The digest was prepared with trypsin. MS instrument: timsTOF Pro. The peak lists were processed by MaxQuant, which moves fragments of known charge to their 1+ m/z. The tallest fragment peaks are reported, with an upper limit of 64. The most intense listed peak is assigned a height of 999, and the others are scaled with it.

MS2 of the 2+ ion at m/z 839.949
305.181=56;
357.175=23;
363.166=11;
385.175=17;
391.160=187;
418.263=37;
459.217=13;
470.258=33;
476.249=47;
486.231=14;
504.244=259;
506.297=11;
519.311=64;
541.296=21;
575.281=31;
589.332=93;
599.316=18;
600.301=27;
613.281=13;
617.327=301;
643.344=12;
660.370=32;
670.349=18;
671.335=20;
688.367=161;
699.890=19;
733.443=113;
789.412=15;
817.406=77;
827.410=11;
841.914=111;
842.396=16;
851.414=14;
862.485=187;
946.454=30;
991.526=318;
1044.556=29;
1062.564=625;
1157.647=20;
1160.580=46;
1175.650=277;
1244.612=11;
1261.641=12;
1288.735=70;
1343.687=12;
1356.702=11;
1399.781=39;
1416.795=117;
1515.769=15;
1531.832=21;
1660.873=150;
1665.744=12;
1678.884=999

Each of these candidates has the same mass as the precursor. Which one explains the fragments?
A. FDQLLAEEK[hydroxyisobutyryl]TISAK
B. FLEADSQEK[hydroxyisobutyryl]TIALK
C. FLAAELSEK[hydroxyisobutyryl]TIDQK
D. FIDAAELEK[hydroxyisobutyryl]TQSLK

Candidate A, FDQLLAEEK[hydroxyisobutyryl]TISAK. The number of matched b and y ions is 18 for A, 1 for B, 1 for C and 1 for D.

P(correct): 90%
Ions assigned: 1678.884 -> prec; 1062.564 -> y9; 991.526 -> y8; 617.327 -> b5; 1175.650 -> y10; 504.244 -> b4; 862.485 -> y7; 391.160 -> b3; 688.367 -> b6; 1416.795 -> y12; 733.443 -> y6; 589.332 -> a5; 817.406 -> b7; 1288.735 -> y11; 519.311 -> y5; 305.181 -> y3; 476.249 -> a4; 1160.580 -> b9; 418.263 -> y4; 470.258 -> int. DQLL; 660.370 -> a6; 946.454 -> b8; 1044.556 -> y9-H2O; 600.301 -> b5-NH3; 357.175 -> int. DQL; 1531.832 -> y13; 671.335 -> b6-NH3; 1157.647 -> y10-H2O; 699.890 -> y12-H2O 2+; 670.349 -> b6-H2O; 599.316 -> b5-H2O; 789.412 -> a7; 486.231 -> b4-H2O; 363.166 -> a3; 1356.702 -> b11-H2O; 1244.612 -> b10-NH3